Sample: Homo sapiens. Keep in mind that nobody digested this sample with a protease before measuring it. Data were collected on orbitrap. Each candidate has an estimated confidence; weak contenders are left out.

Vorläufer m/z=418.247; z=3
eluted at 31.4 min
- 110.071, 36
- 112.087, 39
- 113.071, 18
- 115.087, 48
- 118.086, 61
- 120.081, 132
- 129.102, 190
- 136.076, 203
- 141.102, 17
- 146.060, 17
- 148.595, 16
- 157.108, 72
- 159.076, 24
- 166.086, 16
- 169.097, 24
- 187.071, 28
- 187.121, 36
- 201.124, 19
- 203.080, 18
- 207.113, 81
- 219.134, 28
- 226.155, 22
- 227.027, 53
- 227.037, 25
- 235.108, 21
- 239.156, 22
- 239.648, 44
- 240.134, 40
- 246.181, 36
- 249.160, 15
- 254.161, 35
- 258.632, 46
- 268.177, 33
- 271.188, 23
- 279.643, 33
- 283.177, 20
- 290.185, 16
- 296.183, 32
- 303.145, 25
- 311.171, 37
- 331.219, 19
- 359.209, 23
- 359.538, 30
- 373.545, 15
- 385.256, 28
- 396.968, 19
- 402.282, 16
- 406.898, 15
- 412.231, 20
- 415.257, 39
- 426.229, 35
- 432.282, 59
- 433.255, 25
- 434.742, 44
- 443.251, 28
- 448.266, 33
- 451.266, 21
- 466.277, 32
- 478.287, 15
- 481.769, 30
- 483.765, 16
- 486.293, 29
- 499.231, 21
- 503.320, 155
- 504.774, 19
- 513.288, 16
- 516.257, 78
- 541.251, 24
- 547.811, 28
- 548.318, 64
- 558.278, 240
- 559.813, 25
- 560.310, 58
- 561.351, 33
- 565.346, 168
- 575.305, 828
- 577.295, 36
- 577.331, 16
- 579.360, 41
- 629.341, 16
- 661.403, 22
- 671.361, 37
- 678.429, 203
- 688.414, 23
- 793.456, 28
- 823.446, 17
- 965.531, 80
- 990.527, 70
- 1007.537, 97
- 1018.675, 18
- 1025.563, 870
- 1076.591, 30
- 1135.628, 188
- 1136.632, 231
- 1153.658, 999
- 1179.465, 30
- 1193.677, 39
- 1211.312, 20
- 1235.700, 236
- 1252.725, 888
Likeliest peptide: RRFDIYRKV 0.99
Mods: none
Calculated mass: 1251.7200 Da
Intensity explained: 42%
Taxon: Homo sapiens
Observed mass: 1251.719 Da
Matched peaks:
1252.73: parent
575.31: b(4)
558.28: b(4)-NH3
678.43: y(5)
136.08: imm. Y
565.35: y(4)
120.08: imm. F
157.11: b(2)²⁺
990.53: b(7)-NH3
548.32: y(4)-NH3
118.09: y(1)
432.28: a(3)
112.09: imm. R-NH3
671.36: b(5)-NH3
246.18: y(2)
426.23: b(6)²⁺
561.35: internal IYRK
448.27: internal YRK
279.64: b(4)-NH3²⁺
296.18: b(2)-NH3
443.25: b(3)-NH3
385.26: y(3)-NH3
793.46: y(6)
433.26: internal IYR
559.81: b(8)-NH3²⁺
661.40: y(5)-NH3
283.18: y(4)²⁺
402.28: y(3)
148.60: b(2)-NH3²⁺